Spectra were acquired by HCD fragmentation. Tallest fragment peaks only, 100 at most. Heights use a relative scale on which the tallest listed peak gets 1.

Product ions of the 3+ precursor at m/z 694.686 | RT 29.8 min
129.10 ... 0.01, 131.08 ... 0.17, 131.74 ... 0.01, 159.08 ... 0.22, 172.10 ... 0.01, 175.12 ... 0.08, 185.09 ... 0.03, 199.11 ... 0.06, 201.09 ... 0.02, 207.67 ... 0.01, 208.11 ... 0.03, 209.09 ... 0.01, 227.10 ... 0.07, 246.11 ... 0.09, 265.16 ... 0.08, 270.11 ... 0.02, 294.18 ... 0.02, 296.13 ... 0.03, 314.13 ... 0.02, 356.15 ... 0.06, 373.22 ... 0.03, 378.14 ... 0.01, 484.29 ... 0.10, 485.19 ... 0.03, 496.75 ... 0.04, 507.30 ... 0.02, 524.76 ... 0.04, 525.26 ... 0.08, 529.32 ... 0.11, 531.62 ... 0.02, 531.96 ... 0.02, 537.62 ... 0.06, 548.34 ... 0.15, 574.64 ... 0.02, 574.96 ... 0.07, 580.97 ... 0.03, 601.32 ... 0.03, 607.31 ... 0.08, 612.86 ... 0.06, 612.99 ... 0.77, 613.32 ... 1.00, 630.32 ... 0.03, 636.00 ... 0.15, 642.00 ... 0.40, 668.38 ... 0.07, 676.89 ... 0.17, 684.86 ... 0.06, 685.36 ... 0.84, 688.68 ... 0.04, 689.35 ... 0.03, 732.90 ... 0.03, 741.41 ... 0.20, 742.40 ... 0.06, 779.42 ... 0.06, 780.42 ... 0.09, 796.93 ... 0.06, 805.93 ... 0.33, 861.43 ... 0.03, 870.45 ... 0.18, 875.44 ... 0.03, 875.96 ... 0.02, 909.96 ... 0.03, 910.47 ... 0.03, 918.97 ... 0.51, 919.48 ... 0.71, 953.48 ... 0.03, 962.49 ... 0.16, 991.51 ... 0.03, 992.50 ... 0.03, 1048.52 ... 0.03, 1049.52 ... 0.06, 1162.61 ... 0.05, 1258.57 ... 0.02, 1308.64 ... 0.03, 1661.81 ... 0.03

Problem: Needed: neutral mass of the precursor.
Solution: 2081.036 Da, from (m/z − 1.00728) × 3.

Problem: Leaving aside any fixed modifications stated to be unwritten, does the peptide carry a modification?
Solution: No.

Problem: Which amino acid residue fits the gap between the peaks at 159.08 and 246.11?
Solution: Gap of 87.03 observed, consistent with residue mass 87.03 for serine (S).

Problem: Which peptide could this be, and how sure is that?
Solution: SASPEEEQEKPILDRPTR
ID confidence: 0.99

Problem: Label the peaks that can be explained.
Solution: 613.32 is y15^3+ 13C, 612.99 is y15^3+, 919.48 is y15^2+ 13C, 918.97 is y15^2+, 642.00 is y16^3+, 805.93 is y13^2+, 159.08 is b2, 741.41 is y12^2+, 870.45 is y14^2+, 676.89 is y11^2+, 131.08 is a2, 962.49 is y16^2+, 548.34 is y9^2+, 529.32 is y4, 484.29 is y8^2+, 246.11 is b3, 175.12 is y1, 265.16 is y4^2+, 668.38 is y11-17^2+, 612.86 is y10^2+, 796.93 is y13-18^2+, 356.15 is int PEE, 688.68 is precursor-18^3+, 373.22 is y3, 732.90 is y12-17^2+, 910.47 is y15-17^2+, 485.19 is int PEEE, 296.13 is int SPE-18, 953.48 is y16-18^2+, 909.96 is y15-18^2+, 314.13 is int SPE